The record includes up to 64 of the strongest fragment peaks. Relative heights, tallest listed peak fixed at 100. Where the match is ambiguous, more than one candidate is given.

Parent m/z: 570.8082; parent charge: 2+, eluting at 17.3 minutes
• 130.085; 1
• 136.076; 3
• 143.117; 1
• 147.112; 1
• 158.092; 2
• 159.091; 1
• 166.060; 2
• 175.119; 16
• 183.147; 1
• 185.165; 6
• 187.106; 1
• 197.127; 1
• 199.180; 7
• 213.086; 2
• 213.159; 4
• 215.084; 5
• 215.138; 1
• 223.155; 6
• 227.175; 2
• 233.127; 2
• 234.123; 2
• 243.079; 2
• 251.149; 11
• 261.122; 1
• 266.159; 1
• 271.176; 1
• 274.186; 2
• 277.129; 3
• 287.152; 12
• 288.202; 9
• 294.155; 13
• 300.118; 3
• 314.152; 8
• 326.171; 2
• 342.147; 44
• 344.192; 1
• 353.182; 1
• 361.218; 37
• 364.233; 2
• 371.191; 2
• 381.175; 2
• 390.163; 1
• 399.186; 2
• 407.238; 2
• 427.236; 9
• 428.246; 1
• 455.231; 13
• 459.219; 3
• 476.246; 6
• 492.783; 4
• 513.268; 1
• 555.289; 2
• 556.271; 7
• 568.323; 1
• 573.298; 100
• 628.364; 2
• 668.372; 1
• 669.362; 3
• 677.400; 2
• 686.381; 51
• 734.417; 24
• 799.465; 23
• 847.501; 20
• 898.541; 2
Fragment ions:
mz,ion
175.119,y1+ +R
274.186,y2+ +V
361.218,y3+ +S
476.246,y4+ +D
573.298,y5+ +P
287.152,y5++
686.381,y6+ +L
799.465,y7+ +I
898.541,y8+ +V
243.079,b2+ +C[+39.9949]V
342.147,b3+ +V
455.231,b4+ +I
158.092,y1-NH3+
344.192,y3-NH3+
459.219,y4-NH3+
555.289,y5-H2O+
556.271,y5-NH3+
668.372,y6-H2O+
215.084,a2+
314.152,a3+
427.236,a4+
185.165,int VI-CO
187.106,int SV
199.180,int IL-CO
213.086,int PD
213.159,int VI
227.175,int IL
300.118,int PDS
326.171,int LPD
399.186,int PDSV
Assignment: C[+39.9949]VVILPDSVR
Estimated confidence: 75%
Precursor neutral mass: 1139.602 Da

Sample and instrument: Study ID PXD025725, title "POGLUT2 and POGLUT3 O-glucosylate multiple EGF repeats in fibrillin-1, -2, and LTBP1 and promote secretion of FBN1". Sample from Homo sapiens. Conditions of this sample: strain: HEK293T; material: recombinant protein purified from conditioned medium; genotype: wild type; protein: FBN1 N-terminal fragment. The proteins underwent trypsin digestion. Data were collected with HCD fragmentation on Q Exactive.